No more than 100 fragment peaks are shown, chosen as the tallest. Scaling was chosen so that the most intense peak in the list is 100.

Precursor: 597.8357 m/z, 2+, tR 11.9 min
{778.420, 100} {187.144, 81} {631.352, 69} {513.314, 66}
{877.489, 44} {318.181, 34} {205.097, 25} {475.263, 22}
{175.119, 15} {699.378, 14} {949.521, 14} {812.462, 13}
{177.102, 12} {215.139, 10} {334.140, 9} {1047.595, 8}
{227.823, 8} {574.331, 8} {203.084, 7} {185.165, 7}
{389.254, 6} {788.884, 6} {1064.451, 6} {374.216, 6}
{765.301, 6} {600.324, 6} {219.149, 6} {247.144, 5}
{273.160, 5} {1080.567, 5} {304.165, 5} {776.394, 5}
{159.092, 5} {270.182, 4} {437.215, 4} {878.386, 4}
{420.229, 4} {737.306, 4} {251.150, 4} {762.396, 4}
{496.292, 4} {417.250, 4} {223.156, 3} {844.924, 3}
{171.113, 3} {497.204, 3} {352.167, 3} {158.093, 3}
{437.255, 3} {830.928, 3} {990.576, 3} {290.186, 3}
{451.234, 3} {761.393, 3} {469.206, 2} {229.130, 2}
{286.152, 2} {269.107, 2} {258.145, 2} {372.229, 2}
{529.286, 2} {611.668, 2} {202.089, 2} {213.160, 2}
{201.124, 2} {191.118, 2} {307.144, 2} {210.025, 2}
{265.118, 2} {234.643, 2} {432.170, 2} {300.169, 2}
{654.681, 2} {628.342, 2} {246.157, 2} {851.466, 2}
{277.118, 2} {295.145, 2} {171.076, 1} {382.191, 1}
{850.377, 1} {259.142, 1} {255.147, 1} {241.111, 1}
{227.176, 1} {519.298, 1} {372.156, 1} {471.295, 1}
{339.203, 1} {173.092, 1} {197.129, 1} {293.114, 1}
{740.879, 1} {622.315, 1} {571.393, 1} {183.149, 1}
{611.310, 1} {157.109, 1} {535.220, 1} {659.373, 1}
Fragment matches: 175.119 (y1 +R); 246.157 (y2 +A); 374.216 (y4 +GA); 475.263 (y5 +T); 574.331 (y6 +V); 631.352 (y7 +G); 778.420 (y8 +F); 877.489 (y9 +V); 990.576 (y10 +I); 1047.595 (y11 +G); 205.097 (b2 +FG); 318.181 (b3 +I); 417.250 (b4 +V); 949.521 (b10); 157.109 (y1-H2O); 158.093 (y1-NH3); 229.130 (y2-NH3); 761.393 (y8-NH3); 300.169 (b3-H2O); 177.102 (a2); 290.186 (a3); 389.254 (a4); 171.113 (internal-GI); 185.165 (internal-IV-CO); 201.124 (internal-VT); 213.160 (internal-IV); 219.149 (internal-VF-CO); 247.144 (internal-VF); 258.145 (internal-GVT); 270.182 (internal-GIV); 304.165 (internal-VFG)
Call: FGIVFGVTGAAR
Probability: 0.99
Other candidates: none in contention
Chemical formula: C56H87N15O14
Theoretical neutral mass: 1193.6557 Da
Precursor mass error: +1.0 ppm
Explained intensity: 54%
Cleavages seen: 10 of 11
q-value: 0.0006
Neutral mass: 1193.657 Da

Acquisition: Colonies lysed in urea or SDS loading buffer with heat, short SDS-PAGE stacking into one band, in-gel trypsin digestion, desalting; nanoLC C18 20-min gradient, Orbitrap Exploris 240 positive mode DDA. Recorded for this sample: material: bacterial colonies isolated from retail chicken meat; medium: selective agar, microaerobic, 37 °C; extract: whole-cell lysate, in-gel trypsin digest. Digested with trypsin. MS instrument: Orbitrap Exploris 240.